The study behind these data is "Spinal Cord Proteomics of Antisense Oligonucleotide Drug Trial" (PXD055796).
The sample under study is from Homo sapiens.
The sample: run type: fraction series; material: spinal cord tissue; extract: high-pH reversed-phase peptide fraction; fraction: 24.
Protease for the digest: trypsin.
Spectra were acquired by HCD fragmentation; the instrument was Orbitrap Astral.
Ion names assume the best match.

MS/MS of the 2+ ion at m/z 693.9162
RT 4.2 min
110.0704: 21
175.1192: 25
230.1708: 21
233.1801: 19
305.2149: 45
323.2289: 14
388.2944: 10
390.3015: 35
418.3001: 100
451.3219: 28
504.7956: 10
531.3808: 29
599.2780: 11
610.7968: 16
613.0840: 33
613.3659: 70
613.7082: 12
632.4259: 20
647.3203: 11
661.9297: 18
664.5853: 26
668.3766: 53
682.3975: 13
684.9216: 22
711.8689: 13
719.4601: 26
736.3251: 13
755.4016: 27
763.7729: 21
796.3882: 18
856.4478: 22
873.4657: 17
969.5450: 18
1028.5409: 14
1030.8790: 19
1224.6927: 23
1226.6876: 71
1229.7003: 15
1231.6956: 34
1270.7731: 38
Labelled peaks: 451.3219 [y(1) +K[+304.2071]], 668.3766 [y(3) +GC[+57.0215]], 755.4016 [y(4) +S], 856.4478 [y(5) +T], 969.5450 [y(6) +I], 418.3001 [b(1) +[+304.2071]-L], 531.3808 [b(2) +I], 632.4259 [b(3) +T], 719.4601 [b(4) +S], 390.3015 [a(1)], 684.9216 [parent-H2O^2+], 305.2149 [intact tag]
Putative peptide: [+304.2071]-LITSGC[+57.0215]K[+304.2071]
P(correct): 98%
Mods: a TMTpro tag on the N-terminus, carbamidomethylation on C6 and a TMTpro tag on K7
Calculated mass: 1385.8198 Da
Precursor error: -1.4 ppm
Share of listed intensity explained: 40%
Source protein: Transforming acidic coiled-coil-containing protein 1 (TACC1, O75410)
Location: 462-468
Organism: Homo sapiens
Measured neutral mass: 1385.818 Da